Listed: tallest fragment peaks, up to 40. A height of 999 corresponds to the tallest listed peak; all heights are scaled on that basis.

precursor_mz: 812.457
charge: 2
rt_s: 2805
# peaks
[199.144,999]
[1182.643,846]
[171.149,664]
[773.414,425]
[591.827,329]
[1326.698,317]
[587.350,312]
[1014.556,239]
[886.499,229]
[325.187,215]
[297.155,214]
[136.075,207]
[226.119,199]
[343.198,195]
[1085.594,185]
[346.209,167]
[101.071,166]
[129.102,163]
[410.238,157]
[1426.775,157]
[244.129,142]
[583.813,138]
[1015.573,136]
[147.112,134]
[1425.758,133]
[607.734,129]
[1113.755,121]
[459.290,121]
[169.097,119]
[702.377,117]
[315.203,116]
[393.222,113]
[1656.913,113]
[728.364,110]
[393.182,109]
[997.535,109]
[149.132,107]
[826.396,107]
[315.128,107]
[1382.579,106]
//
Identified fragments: imm Q (101.071); y1-H2O (129.102); y1 (147.112); PA internal (169.097); a2 (171.149); b2 (199.144); VGS-H2O internal (226.119); VGS internal (244.129); PAQ internal (297.155); ADQ internal (315.128); VVGS internal (343.198); y3 (346.209); PAQI internal (410.238); y4 (459.290); y5 (587.350); y11²⁺ (591.827); y6 (702.377); y7 (773.414); y8 (886.499); y9-NH3 (997.535); y9 (1014.556); y10 (1085.594); y11 (1182.643); y13 (1326.698); y14 (1425.758)
Best match: VVVGSPAQIADQIQAK (high)
Modifications: none; Elemental formula: C71H122N20O23; Monoisotopic mass: 1622.8992 Da; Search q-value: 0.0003; Order not fixed by the main ion series: G4-S5, Q14-A15

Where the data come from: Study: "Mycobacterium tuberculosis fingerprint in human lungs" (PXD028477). Species listed for the study: Homo sapiens and Mycobacterium tuberculosis H37Rv. Cleavage enzyme: trypsin. Instrument for these spectra: Q Exactive HF-X.